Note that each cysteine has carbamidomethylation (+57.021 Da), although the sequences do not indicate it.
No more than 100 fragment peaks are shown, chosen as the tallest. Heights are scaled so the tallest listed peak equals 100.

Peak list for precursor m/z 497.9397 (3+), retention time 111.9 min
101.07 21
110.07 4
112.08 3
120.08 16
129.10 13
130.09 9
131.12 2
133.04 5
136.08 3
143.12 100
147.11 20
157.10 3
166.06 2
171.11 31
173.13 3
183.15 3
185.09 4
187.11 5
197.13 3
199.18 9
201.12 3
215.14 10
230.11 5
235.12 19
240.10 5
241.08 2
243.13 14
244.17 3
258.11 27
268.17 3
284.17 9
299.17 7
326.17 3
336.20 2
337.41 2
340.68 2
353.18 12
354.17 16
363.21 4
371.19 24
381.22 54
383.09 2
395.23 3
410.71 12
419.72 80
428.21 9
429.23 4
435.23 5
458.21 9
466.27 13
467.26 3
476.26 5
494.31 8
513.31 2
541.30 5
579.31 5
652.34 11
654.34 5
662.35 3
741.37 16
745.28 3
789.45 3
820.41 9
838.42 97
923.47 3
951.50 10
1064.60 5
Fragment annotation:
147.11,y1 +K
284.17,y2 +H
381.22,y3 +P
494.31,y4 +I
654.34,y5 +C
741.37,y6 +S
371.19,y6++
838.42,y7 +P
419.72,y7++
951.50,y8 +L
476.26,y8++
1064.60,y9 +L
171.11,b2 +AV
299.17,b3 +Q
428.21,b4 +E
541.30,b5 +L
129.10,y1-H2O
130.09,y1-NH3
363.21,y3-H2O
820.41,y7-H2O
410.71,y7-H2O++
467.26,y8-H2O++
652.34,y11-H2O++
143.12,a2
157.10,internal-PS-CO
185.09,internal-PS
215.14,internal-EL-CO
230.11,internal-QE-CO
235.12,internal-PH
240.10,internal-QE-H2O
243.13,internal-EL
258.11,internal-QE
458.21,internal-LPSC
101.07,imm Q
110.07,imm H
133.04,imm C(cam)
Assignment: AVQELLPSCIPHK
Conf.: 0.99
Could also be: none in contention
Modified residues: only the fixed ones; Calculated monoisotopic mass: 1490.7915 Da; Species: Homo sapiens; Precursor neutral mass: 1490.797 Da; Residues whose order the peaks leave open: A1-V2

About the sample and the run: Taxon: Homo sapiens. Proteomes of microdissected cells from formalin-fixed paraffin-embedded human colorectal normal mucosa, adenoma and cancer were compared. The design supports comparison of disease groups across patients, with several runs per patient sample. Proteins were cut into peptides with trypsin. Fragmentation was done with HCD.